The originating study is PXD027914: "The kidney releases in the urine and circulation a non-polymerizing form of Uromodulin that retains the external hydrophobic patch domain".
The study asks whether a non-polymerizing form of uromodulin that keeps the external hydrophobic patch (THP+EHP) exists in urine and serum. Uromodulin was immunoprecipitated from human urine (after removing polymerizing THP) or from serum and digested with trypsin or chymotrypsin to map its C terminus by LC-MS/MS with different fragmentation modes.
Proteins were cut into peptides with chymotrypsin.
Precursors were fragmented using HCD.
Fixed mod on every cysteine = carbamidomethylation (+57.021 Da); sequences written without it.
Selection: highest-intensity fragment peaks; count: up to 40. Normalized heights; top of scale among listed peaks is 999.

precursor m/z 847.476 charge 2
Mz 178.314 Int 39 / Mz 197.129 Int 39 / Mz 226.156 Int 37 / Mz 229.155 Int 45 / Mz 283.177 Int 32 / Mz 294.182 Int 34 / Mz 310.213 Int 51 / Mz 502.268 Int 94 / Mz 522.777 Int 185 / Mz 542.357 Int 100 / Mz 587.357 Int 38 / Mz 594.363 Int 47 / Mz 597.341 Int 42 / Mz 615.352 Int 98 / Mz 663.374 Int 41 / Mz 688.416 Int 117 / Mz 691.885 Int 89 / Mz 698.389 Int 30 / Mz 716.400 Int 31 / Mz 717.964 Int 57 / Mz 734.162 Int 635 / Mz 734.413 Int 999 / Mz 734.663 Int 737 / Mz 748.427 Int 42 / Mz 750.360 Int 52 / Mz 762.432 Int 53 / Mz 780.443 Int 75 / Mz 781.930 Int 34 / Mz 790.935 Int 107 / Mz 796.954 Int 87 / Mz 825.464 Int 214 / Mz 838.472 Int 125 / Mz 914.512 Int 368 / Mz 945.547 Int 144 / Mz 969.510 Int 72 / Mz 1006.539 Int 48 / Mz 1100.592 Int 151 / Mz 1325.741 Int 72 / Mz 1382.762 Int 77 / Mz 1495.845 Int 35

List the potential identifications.
TPLGPKWPEPVFGRL
Posterior probability: 99%

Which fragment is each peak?
688.416 -> y6, 914.512 -> y8, 1100.592 -> y9, 1325.741 -> y11, 663.374 -> y11^2, 1382.762 -> y12, 691.885 -> y12^2, 1495.845 -> y13, 748.427 -> y13^2, 796.954 -> y14^2, 594.363 -> b6, 780.443 -> b7, 1006.539 -> b9, 781.930 -> b14^2, 294.182 -> b3-H2O, 762.432 -> b7-H2O, 838.472 -> p-H2O^2, 283.177 -> internal-GPK

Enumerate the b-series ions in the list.
b6, b7, b9 and b14.

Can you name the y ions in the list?
y6, y8, y9, y11, y12, y13 and y14.

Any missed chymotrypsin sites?
The sequence shows 2: after L3 and F12.